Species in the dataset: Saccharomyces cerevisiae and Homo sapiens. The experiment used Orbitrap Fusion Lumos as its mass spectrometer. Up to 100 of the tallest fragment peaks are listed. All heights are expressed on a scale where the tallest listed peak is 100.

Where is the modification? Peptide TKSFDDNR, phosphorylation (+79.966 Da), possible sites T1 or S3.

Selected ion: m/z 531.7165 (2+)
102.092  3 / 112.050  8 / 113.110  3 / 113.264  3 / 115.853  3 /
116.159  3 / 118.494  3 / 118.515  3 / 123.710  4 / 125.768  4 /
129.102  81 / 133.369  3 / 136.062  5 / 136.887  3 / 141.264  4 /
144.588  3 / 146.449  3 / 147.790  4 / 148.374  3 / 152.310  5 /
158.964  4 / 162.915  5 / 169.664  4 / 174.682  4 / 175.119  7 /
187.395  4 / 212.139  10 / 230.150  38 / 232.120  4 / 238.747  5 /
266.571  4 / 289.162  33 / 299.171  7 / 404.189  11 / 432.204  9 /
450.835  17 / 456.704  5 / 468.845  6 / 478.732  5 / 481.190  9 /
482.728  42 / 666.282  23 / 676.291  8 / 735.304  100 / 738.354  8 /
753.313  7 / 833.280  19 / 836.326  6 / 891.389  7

site: S3 | peptide: TKS[+79.9663]FDDNR. Take b2 at 230.150, y7^2+ at 481.190 and y6 at 833.280: this evidence fits S3 and not T1.

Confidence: secure
Assigned peaks: 175.119 [y1], 212.139 [b2-H2O], 230.150 [b2], 289.162 [y2], 299.171 [b3-H3PO4], 404.189 [y3], 432.204 [y7-H3PO4^2+], 481.190 [y7^2+], 482.728 [p-H3PO4^2+], 666.282 [y5], 676.291 [b6-H3PO4], 735.304 [y6-H3PO4], 833.280 [y6]